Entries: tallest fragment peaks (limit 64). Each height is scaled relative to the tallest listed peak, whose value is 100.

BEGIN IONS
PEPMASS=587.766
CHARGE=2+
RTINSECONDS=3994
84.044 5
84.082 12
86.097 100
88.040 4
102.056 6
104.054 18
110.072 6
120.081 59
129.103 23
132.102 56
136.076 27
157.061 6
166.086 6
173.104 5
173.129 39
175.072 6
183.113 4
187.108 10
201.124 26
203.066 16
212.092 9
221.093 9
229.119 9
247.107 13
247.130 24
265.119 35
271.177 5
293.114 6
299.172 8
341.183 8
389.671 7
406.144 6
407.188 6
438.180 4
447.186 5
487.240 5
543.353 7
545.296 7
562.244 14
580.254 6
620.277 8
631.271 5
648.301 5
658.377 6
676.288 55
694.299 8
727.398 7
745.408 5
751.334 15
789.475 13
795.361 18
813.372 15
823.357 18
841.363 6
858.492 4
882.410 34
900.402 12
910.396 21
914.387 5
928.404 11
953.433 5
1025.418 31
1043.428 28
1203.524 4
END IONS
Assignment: EYMRNFSDL - 99%
Modified residues: none | Chemical formula: C51H75N13O17S | Cleavages seen: 6 of 8 | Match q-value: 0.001 | Taxon: Homo sapiens | Observed mass: 1173.517 Da | Order taken from the database: E1-Y2, M3-R4
Fragment matches: {"86.097": "imm L/I", "120.081": "imm F", "132.102": "y1+", "676.288": "b5-H2O+", "265.119": "a2+", "882.410": "y7+", "1025.418": "b8-H2O+", "1043.428": "b8+", "136.076": "imm Y", "247.130": "y2+", "910.396": "b7-H2O+", "823.357": "b6-H2O+", "104.054": "imm M", "203.066": "internal SD", "813.372": "a6+", "562.244": "b4-H2O+", "900.402": "a7+", "928.404": "b7+", "229.119": "y2-H2O+", "694.299": "b5+", "841.363": "b6+", "580.254": "b4+", "293.114": "b2+", "175.072": "internal SD-CO", "102.056": "a1+", "406.144": "b3-H2O+", "84.044": "imm E-H2O", "88.040": "imm D"}

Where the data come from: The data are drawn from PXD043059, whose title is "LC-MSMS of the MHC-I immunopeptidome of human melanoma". Sample organism: Homo sapiens. Recorded for this sample: extract: MHC class I immunoprecipitated peptides. Prep note: protease digestion skipped. Measured on orbitrap.